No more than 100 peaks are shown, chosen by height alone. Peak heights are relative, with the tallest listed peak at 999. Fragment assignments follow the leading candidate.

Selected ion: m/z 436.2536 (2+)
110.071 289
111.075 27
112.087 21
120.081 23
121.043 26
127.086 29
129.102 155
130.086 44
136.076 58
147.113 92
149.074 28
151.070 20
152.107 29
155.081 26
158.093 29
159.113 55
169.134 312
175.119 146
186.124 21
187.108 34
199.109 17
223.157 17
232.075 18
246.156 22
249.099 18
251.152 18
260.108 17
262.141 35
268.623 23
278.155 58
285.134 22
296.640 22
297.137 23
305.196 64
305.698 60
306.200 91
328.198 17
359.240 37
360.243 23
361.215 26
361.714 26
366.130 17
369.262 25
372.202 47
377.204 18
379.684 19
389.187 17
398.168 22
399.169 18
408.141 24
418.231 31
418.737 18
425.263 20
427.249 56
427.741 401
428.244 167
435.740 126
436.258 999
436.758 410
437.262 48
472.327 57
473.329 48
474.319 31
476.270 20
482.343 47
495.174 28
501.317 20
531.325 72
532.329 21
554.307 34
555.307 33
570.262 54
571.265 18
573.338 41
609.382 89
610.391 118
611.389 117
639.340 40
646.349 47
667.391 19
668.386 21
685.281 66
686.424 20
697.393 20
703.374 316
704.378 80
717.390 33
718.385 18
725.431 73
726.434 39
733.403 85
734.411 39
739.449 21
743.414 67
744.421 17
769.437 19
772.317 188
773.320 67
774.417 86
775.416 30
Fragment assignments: precursor^2 (436.26) | precursor^2 iso1 (436.76) | precursor-NH3^2 (427.74) | precursor-NH3^2 iso1 (428.24) | y1 (175.12) | y7 (743.41) | precursor-H2O^2 (427.25) | precursor^2 iso2 (437.26) | y7^2 (372.20) | y6 (646.35) | y1-NH3 (158.09) | R-NH3 immonium (112.09) | b7 (697.39) | y3-NH3 (328.20) | y7 iso1 (744.42)
Proposed peptide: KPATEGLR [95%]
Elemental formula: C37H66N12O12; Calculated monoisotopic mass: 870.4923 Da; Precursor mass error: +0.4 ppm; Share of listed intensity explained: 36%; Stretches of unproven order: A3-L7

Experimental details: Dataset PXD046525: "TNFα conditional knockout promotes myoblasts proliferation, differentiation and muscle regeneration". The sample comes from Mus musculus. Experimental condition: material: primary myoblasts; genotype: floxed control (Tnf flox); time: 2 days differentiation; extract: nuclear protein fraction. Proteins were cut into peptides with trypsin. MS2 spectra: HCD, acquired on Orbitrap Exploris 480.